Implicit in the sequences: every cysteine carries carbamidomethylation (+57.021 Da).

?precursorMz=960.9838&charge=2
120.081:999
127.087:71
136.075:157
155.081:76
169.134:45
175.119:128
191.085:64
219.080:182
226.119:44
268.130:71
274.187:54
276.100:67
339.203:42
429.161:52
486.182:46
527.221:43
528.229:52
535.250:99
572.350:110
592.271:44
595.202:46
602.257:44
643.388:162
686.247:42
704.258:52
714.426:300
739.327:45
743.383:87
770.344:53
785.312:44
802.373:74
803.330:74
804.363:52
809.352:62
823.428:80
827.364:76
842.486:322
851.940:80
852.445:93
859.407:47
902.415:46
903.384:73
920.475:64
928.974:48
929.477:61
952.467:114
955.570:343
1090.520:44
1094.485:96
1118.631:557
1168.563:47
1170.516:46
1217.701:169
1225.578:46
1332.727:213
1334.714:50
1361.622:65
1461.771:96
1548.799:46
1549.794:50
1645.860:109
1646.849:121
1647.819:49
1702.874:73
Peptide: M(ox)AGPSEDVYLQAANALVR
Reliability: probable, 90%
Modifications: oxidation on M1
Formula: C82H133N23O28S
Calculated monoisotopic mass: 1919.9411 Da
Error: +6.2 ppm
Cleavage: one end was not made by the enzyme
Residues the ladder does not order: M1-A2, N14-L16
Fragment assignments: 136.075 imm(Y), 155.081 b2-CH4SO, 175.119 y1, 191.085 a2, 219.080 b2, 226.119 int(AGP), 274.187 y2, 276.100 b3, 429.161 int(PSED), 528.229 int(PSEDV), 572.350 y5, 643.388 y6, 686.247 b7-H2O, 704.258 b7, 714.426 y7, 739.327 b8-CH4SO, 785.312 b8-H2O, 803.330 b8, 823.428 y15(2+), 842.486 y8, 851.940 y16(2+), 852.445 y16(2+) isotope, 928.974 p-CH4SO(2+), 929.477 p-CH4SO(2+) isotope, 952.467 p-NH3(2+), 955.570 y9, 1118.631 y10, 1217.701 y11, 1332.727 y12, 1461.771 y13, 1548.799 y14, 1549.794 y14 isotope, 1645.860 y15, 1702.874 y16

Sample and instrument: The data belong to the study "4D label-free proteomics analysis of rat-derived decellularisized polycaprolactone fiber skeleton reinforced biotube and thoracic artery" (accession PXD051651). Organism of origin: Rattus norvegicus. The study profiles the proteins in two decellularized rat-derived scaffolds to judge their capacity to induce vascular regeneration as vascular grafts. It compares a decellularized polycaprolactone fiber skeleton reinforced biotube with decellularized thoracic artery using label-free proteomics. Conditions of this sample: material: decellularized polycaprolactone fiber reinforced biotube. For digestion, trypsin was used. Run on Orbitrap Fusion, fragmented with HCD.